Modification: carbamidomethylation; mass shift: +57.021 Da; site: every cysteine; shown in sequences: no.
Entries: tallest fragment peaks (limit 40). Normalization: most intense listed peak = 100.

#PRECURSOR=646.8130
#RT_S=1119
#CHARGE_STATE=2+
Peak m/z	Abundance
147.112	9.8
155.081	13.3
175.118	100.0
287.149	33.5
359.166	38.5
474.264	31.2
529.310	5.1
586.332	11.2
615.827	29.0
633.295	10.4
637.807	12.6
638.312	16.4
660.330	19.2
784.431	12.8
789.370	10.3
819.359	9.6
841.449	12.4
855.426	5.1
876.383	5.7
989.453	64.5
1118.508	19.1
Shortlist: {"FRAEQ[+0.9840]GEGLER": "99%"}
Mods: deamidation on Q5; Monoisotopic mass: 1291.6157 Da; Error: -3.3 ppm; Matched intensity: 57%; Backbone bonds with an ion: 5 of 10; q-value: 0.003; Precursor neutral mass: 1291.611 Da
Assigned peaks: 175.118 y1; 287.149 b2-NH3; 474.264 y4; 633.295 b5; 637.807 precursor-H2O 2+; 638.312 precursor-H2O 2+ M+1; 660.330 y6; 789.370 y7; 819.359 b7; 876.383 b8; 1118.508 b10

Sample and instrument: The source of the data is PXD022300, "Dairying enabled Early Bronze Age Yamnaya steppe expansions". Conditions of this sample: organism: Homo sapiens; material: dental calculus (ancient). Proteins were subjected to digestion with trypsin. Instrument of acquisition: Q Exactive HF.